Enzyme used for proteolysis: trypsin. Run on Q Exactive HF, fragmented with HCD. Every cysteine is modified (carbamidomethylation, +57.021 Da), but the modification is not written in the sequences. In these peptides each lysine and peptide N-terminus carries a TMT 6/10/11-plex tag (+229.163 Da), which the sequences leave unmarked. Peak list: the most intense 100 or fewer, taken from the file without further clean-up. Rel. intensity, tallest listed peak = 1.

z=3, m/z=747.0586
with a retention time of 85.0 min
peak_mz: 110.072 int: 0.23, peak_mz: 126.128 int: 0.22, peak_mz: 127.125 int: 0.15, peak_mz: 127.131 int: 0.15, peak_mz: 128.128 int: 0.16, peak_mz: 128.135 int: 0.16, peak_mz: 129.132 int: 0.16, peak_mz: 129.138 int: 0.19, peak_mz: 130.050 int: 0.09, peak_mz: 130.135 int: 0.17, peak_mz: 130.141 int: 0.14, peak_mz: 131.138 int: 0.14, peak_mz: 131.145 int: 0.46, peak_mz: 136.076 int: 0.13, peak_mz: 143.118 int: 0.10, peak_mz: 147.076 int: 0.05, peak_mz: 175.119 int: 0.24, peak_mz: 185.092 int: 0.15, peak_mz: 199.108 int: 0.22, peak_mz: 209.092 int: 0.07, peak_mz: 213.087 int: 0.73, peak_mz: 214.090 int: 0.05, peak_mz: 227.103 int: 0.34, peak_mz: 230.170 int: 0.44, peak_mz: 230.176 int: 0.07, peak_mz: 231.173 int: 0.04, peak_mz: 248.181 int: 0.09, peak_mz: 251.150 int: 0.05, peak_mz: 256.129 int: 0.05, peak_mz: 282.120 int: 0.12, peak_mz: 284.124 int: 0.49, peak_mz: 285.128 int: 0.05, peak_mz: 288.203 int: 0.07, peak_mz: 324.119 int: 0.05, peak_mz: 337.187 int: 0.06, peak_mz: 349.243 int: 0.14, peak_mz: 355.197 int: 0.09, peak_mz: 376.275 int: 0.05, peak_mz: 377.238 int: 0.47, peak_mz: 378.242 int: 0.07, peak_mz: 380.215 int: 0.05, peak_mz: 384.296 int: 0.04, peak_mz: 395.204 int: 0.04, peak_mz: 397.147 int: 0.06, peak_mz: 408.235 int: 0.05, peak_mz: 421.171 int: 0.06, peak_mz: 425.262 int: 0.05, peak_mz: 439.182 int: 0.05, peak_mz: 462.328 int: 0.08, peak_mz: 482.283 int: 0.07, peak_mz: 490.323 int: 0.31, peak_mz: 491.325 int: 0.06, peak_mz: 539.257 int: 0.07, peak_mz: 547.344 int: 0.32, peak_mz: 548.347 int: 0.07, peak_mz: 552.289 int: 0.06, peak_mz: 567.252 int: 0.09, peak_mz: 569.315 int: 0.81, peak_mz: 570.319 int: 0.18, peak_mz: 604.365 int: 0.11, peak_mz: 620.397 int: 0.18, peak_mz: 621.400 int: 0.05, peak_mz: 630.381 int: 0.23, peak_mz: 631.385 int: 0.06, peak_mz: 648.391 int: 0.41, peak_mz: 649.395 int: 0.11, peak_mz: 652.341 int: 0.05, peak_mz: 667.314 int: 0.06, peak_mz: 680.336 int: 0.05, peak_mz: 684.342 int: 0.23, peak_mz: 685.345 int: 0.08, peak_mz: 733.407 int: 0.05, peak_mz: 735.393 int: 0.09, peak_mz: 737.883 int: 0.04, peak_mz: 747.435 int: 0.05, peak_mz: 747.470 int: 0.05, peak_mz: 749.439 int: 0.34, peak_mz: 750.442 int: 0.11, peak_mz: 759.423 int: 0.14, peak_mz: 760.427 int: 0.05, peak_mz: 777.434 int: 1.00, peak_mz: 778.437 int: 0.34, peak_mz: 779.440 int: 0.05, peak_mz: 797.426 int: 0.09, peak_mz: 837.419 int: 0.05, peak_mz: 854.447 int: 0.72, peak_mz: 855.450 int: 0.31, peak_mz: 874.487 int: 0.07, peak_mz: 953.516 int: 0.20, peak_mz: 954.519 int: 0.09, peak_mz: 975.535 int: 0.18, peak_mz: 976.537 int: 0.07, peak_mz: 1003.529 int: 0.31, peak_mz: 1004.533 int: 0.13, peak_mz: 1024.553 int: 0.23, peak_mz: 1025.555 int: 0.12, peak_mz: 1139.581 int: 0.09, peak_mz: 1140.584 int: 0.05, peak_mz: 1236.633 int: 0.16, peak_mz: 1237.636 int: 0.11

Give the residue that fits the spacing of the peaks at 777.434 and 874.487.
Observed 97.053, residue mass 97.053, matched to proline (P).

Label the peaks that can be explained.
110.07 (H immonium); 126.13 (tag reporter); 127.13 (tag reporter); 127.13 (tag reporter); 128.13 (tag reporter); 128.14 (tag reporter); 129.13 (tag reporter); 129.14 (tag reporter); 130.14 (tag reporter); 130.14 (tag reporter); 131.14 (tag reporter); 131.15 (tag reporter); 175.12 (y1); 185.09 (internal PD-CO); 199.11 (internal EP-CO); 209.09 (internal EP-H2O); 213.09 (internal PD); 214.09 (internal PD 13C); 227.10 (internal EP); 230.17 (tag ion); 231.17 (tag ion 13C); 251.15 (internal HI); 282.12 (internal SGH); 284.12 (internal PDA); 285.13 (internal PDA 13C); 288.20 (y2); 349.24 (a1); 377.24 (b1); 378.24 (b1 13C); 395.20 (internal SGHI); 397.15 (internal DSGH); 408.24 (y3-NH3); 425.26 (y3); 439.18 (internal PEPD); 462.33 (a2); 482.28 (y4); 490.32 (b2); 491.33 (b2 13C); 547.34 (b3); 548.35 (b3 13C); 552.29 (y5-NH3); 569.32 (y5); 570.32 (y5 13C); 620.40 (a4); 621.40 (a4 13C); 630.38 (b4-H2O); 631.39 (b4-H2O 13C); 648.39 (b4); 649.40 (b4 13C); 667.31 (y6-NH3); 684.34 (y6); 685.35 (y6 13C); 749.44 (a5); 750.44 (a5 13C); 759.42 (b5-H2O); 760.43 (b5-H2O 13C); 777.43 (b5); 778.44 (b5 13C); 779.44 (b5 13C2); 797.43 (y7); 837.42 (y8-NH3); 854.45 (y8); 855.45 (y8 13C); 874.49 (b6); 953.52 (y9); 954.52 (y9 13C); 975.54 (a7); 976.54 (a7 13C); 1003.53 (b7); 1004.53 (b7 13C); 1024.55 (y10); 1025.56 (y10 13C); 1139.58 (y11); 1140.58 (y11 13C); 1236.63 (y12); 1237.64 (y12 13C)

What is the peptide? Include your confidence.
FLGTEPEPDAVGLDSGHIR (99%)

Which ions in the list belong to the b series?
b1, b2, b3, b4, b5, b6 and b7.

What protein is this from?
Thiosulfate sulfurtransferase (TST, Q16762), residues 188 to 206.

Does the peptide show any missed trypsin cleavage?
No missed cleavages.

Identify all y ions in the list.
y1, y2, y3, y4, y5, y6, y7, y8, y9, y10, y11 and y12.